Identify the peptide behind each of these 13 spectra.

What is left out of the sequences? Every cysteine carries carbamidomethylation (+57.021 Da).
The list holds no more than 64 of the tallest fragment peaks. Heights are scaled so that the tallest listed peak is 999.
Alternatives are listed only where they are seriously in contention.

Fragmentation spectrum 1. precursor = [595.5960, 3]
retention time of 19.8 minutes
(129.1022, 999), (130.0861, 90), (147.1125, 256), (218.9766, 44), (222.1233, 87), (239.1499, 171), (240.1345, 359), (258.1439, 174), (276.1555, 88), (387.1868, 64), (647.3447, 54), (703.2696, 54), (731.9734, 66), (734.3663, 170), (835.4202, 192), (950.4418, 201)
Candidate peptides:
1. QKMNDSMDTSNKEEK [90%]
PTMs: none | Calculated monoisotopic mass: 1783.7717 Da | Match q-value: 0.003 | From protein: Retinoblastoma-associated protein (RB1, P06400) | Taxon: Homo sapiens | Neutral mass: 1783.766 Da
Fragment assignments:
y_1-H2O+: 129.1022
y_1-NH3+: 130.0861
y_1+: 147.1125
b_2-H2O+: 239.1499
b_2-NH3+: 240.1345
y_2-H2O+: 258.1439
y_2+: 276.1555
y_3-H2O+: 387.1868
y_5+: 647.3447
y_6+: 734.3663
y_7+: 835.4202
y_8+: 950.4418

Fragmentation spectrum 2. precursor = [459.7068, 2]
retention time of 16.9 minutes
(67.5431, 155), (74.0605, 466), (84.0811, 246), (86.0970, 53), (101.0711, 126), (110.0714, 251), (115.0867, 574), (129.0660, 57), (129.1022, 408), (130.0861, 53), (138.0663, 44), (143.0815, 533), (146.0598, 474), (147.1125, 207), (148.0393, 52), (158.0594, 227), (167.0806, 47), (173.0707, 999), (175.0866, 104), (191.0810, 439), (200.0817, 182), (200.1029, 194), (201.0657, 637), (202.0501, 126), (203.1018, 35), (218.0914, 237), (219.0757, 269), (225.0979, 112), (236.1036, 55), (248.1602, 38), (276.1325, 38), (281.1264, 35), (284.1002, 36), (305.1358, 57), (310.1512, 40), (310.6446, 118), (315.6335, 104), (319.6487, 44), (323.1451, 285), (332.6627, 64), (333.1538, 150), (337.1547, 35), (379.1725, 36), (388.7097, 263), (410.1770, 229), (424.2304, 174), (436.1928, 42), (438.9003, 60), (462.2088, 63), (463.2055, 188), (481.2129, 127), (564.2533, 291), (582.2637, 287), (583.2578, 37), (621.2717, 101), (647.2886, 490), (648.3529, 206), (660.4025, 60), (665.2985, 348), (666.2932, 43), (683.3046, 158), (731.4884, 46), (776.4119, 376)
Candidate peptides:
1. KM(+15.99)DAYM(+15.99)K [90%]
PTMs: oxidation on M2 and oxidation on M6 | Calculated monoisotopic mass: 917.3987 Da | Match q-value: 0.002 | From protein: Polyamine-transporting ATPase 13A3 (ATP13A3, Q9H7F0) | Taxon: Homo sapiens | Neutral mass: 917.399 Da
Fragment assignments:
imm. K-NH3: 84.0811
y_1-H2O+: 129.1022
y_1-NH3+: 130.0861
y_1+: 147.1125
b_2+: 276.1325
b_4+: 462.2088

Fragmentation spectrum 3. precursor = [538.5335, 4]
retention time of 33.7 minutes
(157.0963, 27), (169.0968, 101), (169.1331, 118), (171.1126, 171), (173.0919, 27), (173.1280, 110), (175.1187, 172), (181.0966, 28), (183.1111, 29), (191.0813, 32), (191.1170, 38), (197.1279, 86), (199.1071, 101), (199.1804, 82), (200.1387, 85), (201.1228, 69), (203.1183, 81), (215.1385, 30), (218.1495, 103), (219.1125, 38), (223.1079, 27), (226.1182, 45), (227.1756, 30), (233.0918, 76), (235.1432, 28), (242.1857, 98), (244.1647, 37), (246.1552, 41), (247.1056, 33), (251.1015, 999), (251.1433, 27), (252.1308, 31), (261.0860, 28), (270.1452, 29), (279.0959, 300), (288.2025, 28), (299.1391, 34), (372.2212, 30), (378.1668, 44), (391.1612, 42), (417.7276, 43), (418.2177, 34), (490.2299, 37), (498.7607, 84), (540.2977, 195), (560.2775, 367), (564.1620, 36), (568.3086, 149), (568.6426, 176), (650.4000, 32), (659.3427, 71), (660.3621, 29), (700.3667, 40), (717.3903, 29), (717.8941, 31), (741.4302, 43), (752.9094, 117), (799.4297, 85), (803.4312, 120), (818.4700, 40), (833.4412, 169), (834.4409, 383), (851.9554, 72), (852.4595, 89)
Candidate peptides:
1. DYVAPTANLDQKDKQFVAK [90%]
PTMs: none | Calculated monoisotopic mass: 2150.1008 Da | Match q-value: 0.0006 | From protein: Staphylococcal nuclease domain-containing protein 1 (SND1, Q7KZF4) | Taxon: Homo sapiens | Neutral mass: 2150.105 Da
Fragment assignments:
y_2-H2O+: 200.1387
y_2-NH3+: 201.1228
y_2+: 218.1495
a_2+: 251.1015
b_2-H2O+: 261.0860
int(APT): 270.1452
b_2+: 279.0959
int(KDK): 372.2212
b_3+: 378.1668
y_15+++: 568.3086
y_15+++ isotope: 568.6426
y_11++: 660.3621
y_12++: 717.3903
y_12++ isotope: 717.8941
y_13++: 752.9094
y_14++: 803.4312
y_15++: 851.9554
y_15++ isotope: 852.4595

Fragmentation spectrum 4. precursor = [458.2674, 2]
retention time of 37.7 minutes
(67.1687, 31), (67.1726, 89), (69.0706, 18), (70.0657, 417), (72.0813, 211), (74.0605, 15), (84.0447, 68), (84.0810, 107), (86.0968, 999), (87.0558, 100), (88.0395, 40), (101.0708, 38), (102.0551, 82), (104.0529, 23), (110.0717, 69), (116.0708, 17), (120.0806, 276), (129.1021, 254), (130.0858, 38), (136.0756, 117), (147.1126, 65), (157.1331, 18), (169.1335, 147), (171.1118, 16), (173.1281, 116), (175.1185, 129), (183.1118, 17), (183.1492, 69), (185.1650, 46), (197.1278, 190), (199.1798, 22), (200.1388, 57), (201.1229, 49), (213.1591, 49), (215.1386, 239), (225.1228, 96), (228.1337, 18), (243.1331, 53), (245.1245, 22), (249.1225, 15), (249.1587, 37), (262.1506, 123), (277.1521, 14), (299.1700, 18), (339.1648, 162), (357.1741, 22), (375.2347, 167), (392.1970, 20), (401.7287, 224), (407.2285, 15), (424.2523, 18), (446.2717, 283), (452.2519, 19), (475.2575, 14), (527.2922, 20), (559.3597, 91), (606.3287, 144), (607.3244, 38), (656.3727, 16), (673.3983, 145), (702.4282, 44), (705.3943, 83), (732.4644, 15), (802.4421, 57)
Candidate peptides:
1. ELNLAISR [99%]
PTMs: none | Calculated monoisotopic mass: 914.5185 Da | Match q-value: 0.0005 | From protein: DNA polymerase delta catalytic subunit (POLD1, P28340) | Taxon: Homo sapiens | Neutral mass: 914.520 Da
Fragment assignments:
imm. E-H2O: 84.0447
imm. L/I: 86.0968
imm. N: 87.0558
a_1+: 102.0551
int(IS-CO): 173.1281
y_1+: 175.1185
int(IS-H2O): 183.1118
int(LN-CO): 200.1388
int(IS): 201.1229
a_2+: 215.1386
b_2-H2O+: 225.1228
int(LN): 228.1337
b_2+: 243.1331
y_2-NH3+: 245.1245
y_2+: 262.1506
int(NLA): 299.1700
b_3-H2O+: 339.1648
b_3+: 357.1741
y_3+: 375.2347
y_4+: 446.2717
b_4-H2O+: 452.2519
y_5+: 559.3597
y_6-NH3+: 656.3727
y_6+: 673.3983

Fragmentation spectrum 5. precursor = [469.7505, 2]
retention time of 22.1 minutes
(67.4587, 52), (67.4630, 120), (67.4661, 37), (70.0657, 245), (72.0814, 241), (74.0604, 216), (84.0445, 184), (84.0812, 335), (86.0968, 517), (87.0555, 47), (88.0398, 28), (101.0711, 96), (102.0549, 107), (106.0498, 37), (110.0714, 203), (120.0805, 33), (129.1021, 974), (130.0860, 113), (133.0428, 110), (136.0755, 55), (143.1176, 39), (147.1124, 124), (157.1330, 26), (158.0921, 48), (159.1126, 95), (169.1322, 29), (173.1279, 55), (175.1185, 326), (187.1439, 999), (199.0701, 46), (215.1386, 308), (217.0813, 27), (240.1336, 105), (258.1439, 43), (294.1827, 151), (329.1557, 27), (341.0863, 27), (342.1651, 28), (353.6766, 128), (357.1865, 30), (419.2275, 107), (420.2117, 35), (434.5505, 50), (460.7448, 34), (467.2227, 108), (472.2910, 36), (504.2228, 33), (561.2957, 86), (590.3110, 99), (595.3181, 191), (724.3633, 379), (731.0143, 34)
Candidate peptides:
1. TLEKYER [99%]
PTMs: none | Calculated monoisotopic mass: 937.4869 Da | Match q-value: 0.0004 | Neutral mass: 937.486 Da
Fragment assignments:
a_1+: 74.0604
imm. E-H2O: 84.0445
imm. K-NH3: 84.0812
imm. L/I: 86.0968
imm. E: 102.0549
imm. Y: 136.0755
y_1-NH3+: 158.0921
y_1+: 175.1185
a_2+: 187.1439
b_2+: 215.1386
int(EK-H2O): 240.1336
int(EK): 258.1439
y_5-H2O++: 353.6766
y_6++: 419.2275
parent-H2O++: 460.7448
y_3+: 467.2227
y_4+: 595.3181
y_5+: 724.3633

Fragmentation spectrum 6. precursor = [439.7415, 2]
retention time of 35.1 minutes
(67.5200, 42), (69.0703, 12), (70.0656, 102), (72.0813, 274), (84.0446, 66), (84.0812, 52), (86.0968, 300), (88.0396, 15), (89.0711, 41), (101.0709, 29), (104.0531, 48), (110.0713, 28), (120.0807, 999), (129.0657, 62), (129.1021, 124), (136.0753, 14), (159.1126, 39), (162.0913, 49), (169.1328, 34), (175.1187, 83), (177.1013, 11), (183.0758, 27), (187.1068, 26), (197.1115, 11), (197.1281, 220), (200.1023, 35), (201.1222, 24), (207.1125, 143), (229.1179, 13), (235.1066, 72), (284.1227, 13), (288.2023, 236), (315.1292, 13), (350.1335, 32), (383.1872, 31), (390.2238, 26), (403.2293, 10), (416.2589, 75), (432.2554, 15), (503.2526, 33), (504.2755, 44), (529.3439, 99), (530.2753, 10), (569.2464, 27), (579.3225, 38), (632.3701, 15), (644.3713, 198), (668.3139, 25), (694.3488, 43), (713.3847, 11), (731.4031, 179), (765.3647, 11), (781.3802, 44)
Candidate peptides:
1. FSDIQIR [99%]
PTMs: none | Calculated monoisotopic mass: 877.4658 Da | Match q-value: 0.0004 | From protein: C-1-tetrahydrofolate synthase, cytoplasmic (MTHFD1, P11586) | Taxon: Homo sapiens | Neutral mass: 877.468 Da
Fragment assignments:
imm. Q-NH3: 84.0446
imm. L/I: 86.0968
imm. D: 88.0396
imm. Q: 101.0709
imm. F: 120.0807
y_1+: 175.1187
int(DI-CO): 201.1222
a_2+: 207.1125
int(DI): 229.1179
b_2+: 235.1066
y_2+: 288.2023
b_3+: 350.1335
y_3+: 416.2589
y_4+: 529.3439
y_5+: 644.3713
y_6+: 731.4031

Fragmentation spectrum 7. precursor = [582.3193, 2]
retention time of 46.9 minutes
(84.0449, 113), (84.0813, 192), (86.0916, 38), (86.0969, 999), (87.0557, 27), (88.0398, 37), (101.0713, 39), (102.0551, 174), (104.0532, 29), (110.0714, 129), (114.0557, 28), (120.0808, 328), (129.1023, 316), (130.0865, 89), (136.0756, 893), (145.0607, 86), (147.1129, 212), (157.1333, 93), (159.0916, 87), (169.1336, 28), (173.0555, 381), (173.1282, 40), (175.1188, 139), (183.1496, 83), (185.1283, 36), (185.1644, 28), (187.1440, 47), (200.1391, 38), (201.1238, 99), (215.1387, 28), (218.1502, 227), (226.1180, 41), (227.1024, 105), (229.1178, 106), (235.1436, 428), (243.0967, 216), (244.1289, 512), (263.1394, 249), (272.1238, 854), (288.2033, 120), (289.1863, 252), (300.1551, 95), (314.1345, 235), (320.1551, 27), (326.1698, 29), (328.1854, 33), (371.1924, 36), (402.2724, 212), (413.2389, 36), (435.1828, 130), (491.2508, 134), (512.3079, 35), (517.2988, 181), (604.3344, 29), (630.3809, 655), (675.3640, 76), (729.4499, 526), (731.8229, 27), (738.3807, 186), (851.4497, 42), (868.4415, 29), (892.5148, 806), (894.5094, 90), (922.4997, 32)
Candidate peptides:
1. DGVYVLDLAAK [99%]
PTMs: none | Calculated monoisotopic mass: 1162.6234 Da | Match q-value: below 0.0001 | From protein: ATP-citrate synthase (ACLY, P53396) | Taxon: Homo sapiens | Neutral mass: 1162.624 Da
Fragment assignments:
imm. K-NH3: 84.0813
imm. L/I: 86.0969
a_1+: 88.0398
y_1-H2O+: 129.1023
y_1-NH3+: 130.0865
imm. Y: 136.0756
a_2+: 145.0607
y_1+: 147.1129
int(LA-CO): 157.1333
b_2+: 173.0555
int(LA): 185.1283
y_2-H2O+: 200.1391
y_2-NH3+: 201.1238
y_2+: 218.1502
int(LD): 229.1178
int(VY-CO): 235.1436
a_3+: 244.1289
int(VY): 263.1394
b_3+: 272.1238
y_3+: 289.1863
int(DLA): 300.1551
int(VLD): 328.1854
int(DLAA): 371.1924
y_4+: 402.2724
int(LDLA): 413.2389
b_4+: 435.1828
int(YVLD): 491.2508
y_5+: 517.2988
y_6+: 630.3809
y_7+: 729.4499
y_8+: 892.5148

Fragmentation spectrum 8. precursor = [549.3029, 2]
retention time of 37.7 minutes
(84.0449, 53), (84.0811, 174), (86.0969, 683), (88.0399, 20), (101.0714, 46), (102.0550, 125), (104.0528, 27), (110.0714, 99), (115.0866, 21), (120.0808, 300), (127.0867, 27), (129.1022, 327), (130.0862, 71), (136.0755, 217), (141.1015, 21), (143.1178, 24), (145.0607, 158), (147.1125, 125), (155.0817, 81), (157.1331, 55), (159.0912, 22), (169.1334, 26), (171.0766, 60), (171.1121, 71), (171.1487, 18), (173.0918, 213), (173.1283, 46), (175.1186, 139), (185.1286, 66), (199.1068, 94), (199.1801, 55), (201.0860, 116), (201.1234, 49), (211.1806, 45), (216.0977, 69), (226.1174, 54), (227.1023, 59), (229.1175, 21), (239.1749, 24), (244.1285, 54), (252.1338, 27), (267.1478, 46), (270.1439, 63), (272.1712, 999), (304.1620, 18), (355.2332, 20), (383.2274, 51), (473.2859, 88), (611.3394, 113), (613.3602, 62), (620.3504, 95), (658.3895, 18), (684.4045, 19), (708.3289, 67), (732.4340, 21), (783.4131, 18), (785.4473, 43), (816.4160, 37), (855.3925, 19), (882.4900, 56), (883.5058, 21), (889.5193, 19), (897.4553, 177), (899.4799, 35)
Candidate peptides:
1. SGAPTALLDPR [99%]
PTMs: none | Calculated monoisotopic mass: 1096.5877 Da | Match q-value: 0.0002 | From protein: Dedicator of cytokinesis protein 8 (DOCK8, Q8NF50) | Taxon: Homo sapiens | Neutral mass: 1096.591 Da
Fragment assignments:
imm. L/I: 86.0969
imm. D: 88.0399
b_2+: 145.0607
y_1+: 175.1186
b_3+: 216.0977
int(GAP): 226.1174
int(APT-H2O): 252.1338
int(APT): 270.1439
y_2+: 272.1712
int(PTAL): 383.2274
int(PTALLD): 611.3394
y_5+: 613.3602
y_6+: 684.4045
y_7+: 785.4473
y_8+: 882.4900

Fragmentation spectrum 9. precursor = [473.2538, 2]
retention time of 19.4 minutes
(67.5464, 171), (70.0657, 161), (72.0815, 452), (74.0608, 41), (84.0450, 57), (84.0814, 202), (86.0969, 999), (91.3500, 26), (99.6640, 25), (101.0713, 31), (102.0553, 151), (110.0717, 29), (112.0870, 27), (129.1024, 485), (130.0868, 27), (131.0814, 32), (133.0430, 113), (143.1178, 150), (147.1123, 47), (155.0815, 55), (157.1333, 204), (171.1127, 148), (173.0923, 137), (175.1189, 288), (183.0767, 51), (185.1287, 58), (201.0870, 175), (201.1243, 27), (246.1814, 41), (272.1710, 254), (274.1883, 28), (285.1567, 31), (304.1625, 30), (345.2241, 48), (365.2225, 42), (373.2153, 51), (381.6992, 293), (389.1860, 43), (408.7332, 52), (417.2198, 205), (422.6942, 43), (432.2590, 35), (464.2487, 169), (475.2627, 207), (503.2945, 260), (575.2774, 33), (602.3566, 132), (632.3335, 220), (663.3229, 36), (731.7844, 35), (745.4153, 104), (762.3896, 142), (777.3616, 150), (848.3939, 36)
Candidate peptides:
1. EALEAKER [99%]
PTMs: none | Calculated monoisotopic mass: 944.4927 Da | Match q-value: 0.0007 | From protein: Dynactin subunit 1 (DCTN1, Q14203) | Taxon: Homo sapiens | Neutral mass: 944.493 Da
Fragment assignments:
imm. E-H2O: 84.0450
imm. K-NH3: 84.0814
imm. L/I: 86.0969
a_1+: 102.0553
imm. R-NH3: 112.0870
a_2+: 173.0923
y_1+: 175.1189
b_2-H2O+: 183.0767
b_2+: 201.0870
y_2+: 304.1625
y_6++: 373.2153
y_7++: 408.7332
y_3+: 432.2590
parent-H2O++: 464.2487
y_4+: 503.2945
y_5+: 632.3335
y_6+: 745.4153

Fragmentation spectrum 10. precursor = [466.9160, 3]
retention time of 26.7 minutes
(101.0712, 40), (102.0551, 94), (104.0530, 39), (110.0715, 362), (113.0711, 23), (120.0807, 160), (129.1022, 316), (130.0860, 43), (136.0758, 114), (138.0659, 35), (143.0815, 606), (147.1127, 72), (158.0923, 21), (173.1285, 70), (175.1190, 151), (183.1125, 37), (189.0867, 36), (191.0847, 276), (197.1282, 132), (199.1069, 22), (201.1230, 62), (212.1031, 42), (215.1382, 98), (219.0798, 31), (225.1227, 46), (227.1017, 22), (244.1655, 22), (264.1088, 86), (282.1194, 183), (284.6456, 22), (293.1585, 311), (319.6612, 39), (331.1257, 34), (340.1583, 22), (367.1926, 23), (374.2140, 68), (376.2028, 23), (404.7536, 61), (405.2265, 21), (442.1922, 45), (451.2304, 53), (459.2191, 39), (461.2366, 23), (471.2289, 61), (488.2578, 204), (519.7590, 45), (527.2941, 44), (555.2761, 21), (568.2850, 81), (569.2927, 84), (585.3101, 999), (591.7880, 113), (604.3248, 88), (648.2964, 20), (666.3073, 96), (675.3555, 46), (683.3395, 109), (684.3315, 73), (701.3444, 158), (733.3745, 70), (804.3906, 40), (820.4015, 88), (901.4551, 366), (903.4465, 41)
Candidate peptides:
1. ELKTDNLPNQAR [90%]
PTMs: none | Calculated monoisotopic mass: 1397.7263 Da | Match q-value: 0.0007 | From protein: Polypyrimidine tract-binding protein 3 (PTBP3, O95758) | Taxon: Homo sapiens | Neutral mass: 1397.726 Da
Fragment assignments:
imm. Q: 101.0712
a_1+: 102.0551
y_1-NH3+: 158.0923
y_1+: 175.1190
a_2+: 215.1382
b_2-H2O+: 225.1227
y_5-NH3++: 284.6456
y_5++: 293.1585
int(TDN): 331.1257
int(PNQ): 340.1583
y_3+: 374.2140
int(KTDN): 459.2191
parent-NH3+++: 461.2366
y_4-NH3+: 471.2289
y_4+: 488.2578
y_5-NH3+: 568.2850
b_5-H2O+: 569.2927
y_5+: 585.3101
b_6-H2O+: 683.3395
b_6+: 701.3444

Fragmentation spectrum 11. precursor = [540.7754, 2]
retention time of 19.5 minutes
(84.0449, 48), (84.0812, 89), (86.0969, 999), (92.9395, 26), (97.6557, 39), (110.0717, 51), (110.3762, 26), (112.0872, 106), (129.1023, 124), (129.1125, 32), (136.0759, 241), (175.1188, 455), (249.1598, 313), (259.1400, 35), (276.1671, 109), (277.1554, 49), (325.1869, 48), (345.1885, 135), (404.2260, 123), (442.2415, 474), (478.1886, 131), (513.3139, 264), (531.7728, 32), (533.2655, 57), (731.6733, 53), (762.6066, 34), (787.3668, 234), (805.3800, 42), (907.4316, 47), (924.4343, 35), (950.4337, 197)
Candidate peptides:
1. IYDREQTR [99%]
PTMs: none | Calculated monoisotopic mass: 1079.5360 Da | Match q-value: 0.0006 | From protein: Ras GTPase-activating-like protein IQGAP1 (IQGAP1, P46940) | Taxon: Homo sapiens | Neutral mass: 1079.536 Da
Fragment assignments:
imm. E-H2O: 84.0449
imm. L/I: 86.0969
imm. R-NH3: 112.0872
imm. R: 129.1125
imm. Y: 136.0759
y_1+: 175.1188
a_2+: 249.1598
y_2+: 276.1671
b_2+: 277.1554
y_5++: 345.1885
y_3+: 404.2260
parent-H2O++: 531.7728
y_4+: 533.2655
b_6-H2O+: 787.3668
b_6+: 805.3800
y_7-NH3+: 950.4337

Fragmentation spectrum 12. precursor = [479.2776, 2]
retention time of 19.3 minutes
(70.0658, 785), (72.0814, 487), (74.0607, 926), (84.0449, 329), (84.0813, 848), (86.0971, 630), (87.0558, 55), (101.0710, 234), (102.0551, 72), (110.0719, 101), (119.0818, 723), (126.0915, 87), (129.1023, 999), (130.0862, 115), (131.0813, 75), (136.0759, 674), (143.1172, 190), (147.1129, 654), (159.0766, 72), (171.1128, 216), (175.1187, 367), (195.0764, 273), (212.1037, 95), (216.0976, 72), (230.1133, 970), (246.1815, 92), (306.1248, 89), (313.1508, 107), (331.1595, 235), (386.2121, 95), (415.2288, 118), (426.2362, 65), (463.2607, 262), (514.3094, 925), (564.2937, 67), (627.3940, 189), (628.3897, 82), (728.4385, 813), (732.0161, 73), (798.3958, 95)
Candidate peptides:
1. TQTLPNRK [99%]
PTMs: none | Calculated monoisotopic mass: 956.5403 Da | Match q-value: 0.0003 | From protein: Rho GTPase-activating protein 25 (ARHGAP25, P42331) | Taxon: Homo sapiens | Neutral mass: 956.541 Da
Fragment assignments:
imm. P: 70.0658
a_1+: 74.0607
imm. Q-NH3: 84.0449
imm. K-NH3: 84.0813
imm. L/I: 86.0971
imm. N: 87.0558
imm. Q: 101.0710
y_1-H2O+: 129.1023
y_1-NH3+: 130.0862
y_1+: 147.1129
b_2-H2O+: 212.1037
b_2+: 230.1133
b_3-H2O+: 313.1508
b_3+: 331.1595
b_4-H2O+: 426.2362
y_4+: 514.3094
y_5+: 627.3940
y_6+: 728.4385

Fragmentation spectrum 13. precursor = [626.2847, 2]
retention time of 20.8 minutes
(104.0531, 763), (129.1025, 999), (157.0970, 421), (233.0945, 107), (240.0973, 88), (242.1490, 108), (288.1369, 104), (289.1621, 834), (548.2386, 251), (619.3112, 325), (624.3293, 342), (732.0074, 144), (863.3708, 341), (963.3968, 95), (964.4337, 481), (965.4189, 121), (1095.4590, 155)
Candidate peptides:
1. GVMTDESKDNR [99%]
PTMs: none | Calculated monoisotopic mass: 1250.5561 Da | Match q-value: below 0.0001 | From protein: Dedicator of cytokinesis protein 2 (DOCK2, Q92608) | Taxon: Homo sapiens | Neutral mass: 1250.555 Da
Fragment assignments:
imm. M: 104.0531
a_2+: 129.1025
b_2+: 157.0970
int(MT): 233.0945
b_3+: 288.1369
y_2+: 289.1621
y_9++: 548.2386
y_5+: 619.3112
y_7+: 863.3708
b_9+: 963.3968
y_8+: 964.4337
y_9+: 1095.4590

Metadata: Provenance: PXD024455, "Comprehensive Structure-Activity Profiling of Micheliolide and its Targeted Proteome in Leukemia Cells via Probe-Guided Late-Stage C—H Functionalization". Sample origin: Homo sapiens. Experimental condition: strain: M9-ENL1; material: cell lysate; extract: neutravidin pull-down with biotinylated micheliolide probe. Proteins were subjected to digestion with trypsin. Data were collected with HCD fragmentation on Q Exactive Plus.